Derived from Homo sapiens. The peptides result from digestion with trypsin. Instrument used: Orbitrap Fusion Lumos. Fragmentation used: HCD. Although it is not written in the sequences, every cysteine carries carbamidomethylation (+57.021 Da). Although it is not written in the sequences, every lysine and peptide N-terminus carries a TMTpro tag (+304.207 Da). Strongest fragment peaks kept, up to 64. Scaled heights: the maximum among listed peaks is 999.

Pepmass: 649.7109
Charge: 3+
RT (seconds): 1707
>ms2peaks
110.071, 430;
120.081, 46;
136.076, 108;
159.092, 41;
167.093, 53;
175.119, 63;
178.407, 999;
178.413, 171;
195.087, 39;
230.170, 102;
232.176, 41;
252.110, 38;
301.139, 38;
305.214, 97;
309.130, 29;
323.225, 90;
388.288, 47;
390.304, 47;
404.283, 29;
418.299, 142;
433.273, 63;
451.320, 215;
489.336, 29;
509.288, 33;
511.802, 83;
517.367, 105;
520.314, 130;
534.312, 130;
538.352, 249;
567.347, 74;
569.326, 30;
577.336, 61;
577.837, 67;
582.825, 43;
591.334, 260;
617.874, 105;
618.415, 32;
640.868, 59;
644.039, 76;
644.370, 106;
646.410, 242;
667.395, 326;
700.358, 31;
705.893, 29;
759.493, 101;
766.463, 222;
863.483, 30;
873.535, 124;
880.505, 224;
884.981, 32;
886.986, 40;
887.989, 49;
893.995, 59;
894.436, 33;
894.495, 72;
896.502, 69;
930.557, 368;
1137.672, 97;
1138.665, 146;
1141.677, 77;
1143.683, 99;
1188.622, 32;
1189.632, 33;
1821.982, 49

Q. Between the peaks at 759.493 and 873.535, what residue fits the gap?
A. The residue mass of asparagine (N) is 114.043, which matches the gap of 114.042.

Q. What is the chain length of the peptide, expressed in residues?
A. Length: 12 residues.

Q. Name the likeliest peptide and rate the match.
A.
- LVEINGHNVESK: confident

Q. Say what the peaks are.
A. 451.320 y1, 538.352 y2, 667.395 y3, 766.463 y4, 880.505 y5, 509.288 y6^2, 1188.622 y8, 418.299 b1, 517.367 b2, 646.410 b3, 759.493 b4, 873.535 b5, 930.557 b6, 534.312 b7^2, 591.334 b8^2, 640.868 b9^2, 863.483 y5-NH3, 582.825 b8-NH3^2, 390.304 a1, 618.415 a3, 644.039 precursor-NH3^3, 167.093 int GH-CO, 195.087 int GH, 252.110 int HN, 309.130 int NGH, 110.071 H immonium, 305.214 cleaved tag, 644.370 precursor-NH3^3+i, 1189.632 y8+i